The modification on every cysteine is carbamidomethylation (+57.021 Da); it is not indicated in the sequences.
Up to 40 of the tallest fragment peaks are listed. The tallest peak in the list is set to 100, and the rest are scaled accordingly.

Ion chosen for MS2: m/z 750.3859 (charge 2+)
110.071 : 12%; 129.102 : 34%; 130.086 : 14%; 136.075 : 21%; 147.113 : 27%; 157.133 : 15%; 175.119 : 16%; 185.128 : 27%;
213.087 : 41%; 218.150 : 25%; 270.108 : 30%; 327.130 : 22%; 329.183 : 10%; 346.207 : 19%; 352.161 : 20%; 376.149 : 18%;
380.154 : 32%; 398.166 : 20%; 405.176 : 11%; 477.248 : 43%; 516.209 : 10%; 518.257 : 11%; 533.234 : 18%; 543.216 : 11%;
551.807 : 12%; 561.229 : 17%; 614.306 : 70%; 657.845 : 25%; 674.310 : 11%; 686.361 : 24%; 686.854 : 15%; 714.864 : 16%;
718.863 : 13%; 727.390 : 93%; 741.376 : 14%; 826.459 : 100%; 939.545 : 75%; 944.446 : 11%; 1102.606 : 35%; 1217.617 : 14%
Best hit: AGGPDYLVLHMQAK
Est. probability: 99%
Calculated monoisotopic mass: 1498.7602 Da | Mass error: -2.0 ppm | Explained intensity: 84% | Backbone bonds with an ion: 12 of 13 | Organism: Bacillus atrophaeus | Measured neutral mass: 1498.757 Da | Stretches of unproven order: P4-D5
Identified fragments: y1 at 147.11; y2 at 218.15; y3 at 346.21; y4 at 477.25; y5 at 614.31; y6 at 727.39; y7 at 826.46; y8 at 939.55; y9 at 1102.61; y9++ at 551.81; y11++ at 657.85; y12++ at 686.36; y13++ at 714.86; b5 at 398.17; b6 at 561.23; b7 at 674.31; y1-H2O at 129.10; y1-NH3 at 130.09; y3-NH3 at 329.18; b5-H2O at 380.15; b6-H2O at 543.22; a6 at 533.23; prec-H2O++ at 741.38; internal-PD at 213.09; internal-GPD at 270.11; internal-GGPD at 327.13; internal-PDY at 376.15; imm(H) at 110.07; imm(Y) at 136.08

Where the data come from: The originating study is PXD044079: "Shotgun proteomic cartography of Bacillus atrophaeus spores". Source species: Bacillus atrophaeus ATCC 9372. Sample details: strain: ATCC 9372; material: spores; extract: SDS-PAGE single band, trypsin digest. The peptides result from digestion with trypsin. Acquisition instrument: Q Exactive HF.